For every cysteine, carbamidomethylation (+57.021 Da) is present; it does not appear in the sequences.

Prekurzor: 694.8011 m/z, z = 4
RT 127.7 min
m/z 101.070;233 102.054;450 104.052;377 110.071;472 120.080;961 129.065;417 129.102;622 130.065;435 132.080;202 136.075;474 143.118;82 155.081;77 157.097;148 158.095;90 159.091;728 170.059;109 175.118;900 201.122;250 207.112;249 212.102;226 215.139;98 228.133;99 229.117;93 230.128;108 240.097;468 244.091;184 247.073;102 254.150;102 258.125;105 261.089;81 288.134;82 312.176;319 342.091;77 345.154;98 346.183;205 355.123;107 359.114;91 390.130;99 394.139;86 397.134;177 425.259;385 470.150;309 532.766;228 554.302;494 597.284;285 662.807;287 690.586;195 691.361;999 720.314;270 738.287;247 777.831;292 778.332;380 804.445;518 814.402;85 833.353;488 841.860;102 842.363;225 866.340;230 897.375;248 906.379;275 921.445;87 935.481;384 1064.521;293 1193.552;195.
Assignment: WASFMDAGVEQDDMEEMLHELHR
Probability: 99%
PTMs: none; Calculated mass: 2775.1727 Da; Error: +0.9 ppm; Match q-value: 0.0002; Protein match: Protein misato homolog 1 (Msto1, Q2YDW2)
Identified fragments: y5 691.361, F immonium 120.080, y1 175.118, W immonium 159.091, GV-CO internal 129.102, y6 804.445, y4 554.302, y13-NH3^2 833.353, H immonium 110.071, E immonium 102.054, AG internal 129.065, y3 425.259, y7 935.481, y12^2 iso1 778.332, M immonium 104.052, y2 312.176, y8 1064.521, y12^2 777.831, y10^2 662.807, y9^2 597.284, y14^2 906.379, y11^2 720.314, VE-CO internal 201.122, y14-H2O^2 897.375, b6 738.287, Q immonium 101.070, b8 866.340, y8^2 532.766, y5^2 346.183, y9 1193.552, QD internal 244.091, GV internal 157.097, a2 230.128, b2 258.125, MD internal 247.073, y13^2 841.860, AGV internal 228.133, MEE internal 390.130, b3 345.154, VE internal 229.117, QDD internal 359.114, FMD internal 394.139, ME internal 261.089

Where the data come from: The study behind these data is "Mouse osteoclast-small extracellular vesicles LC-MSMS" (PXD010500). Sample from Mus musculus. The sample: strain: RAW264.7; material: small extracellular vesicles from maturing osteoclasts; treatment: RANKL 100 ng/mL and M-CSF 10 ng/mL; medium: alpha-MEM with 10% FBS; extract: 100,000 g pellet, tryptic digest. The enzyme used for digestion was trypsin. The measurements were made on Q Exactive.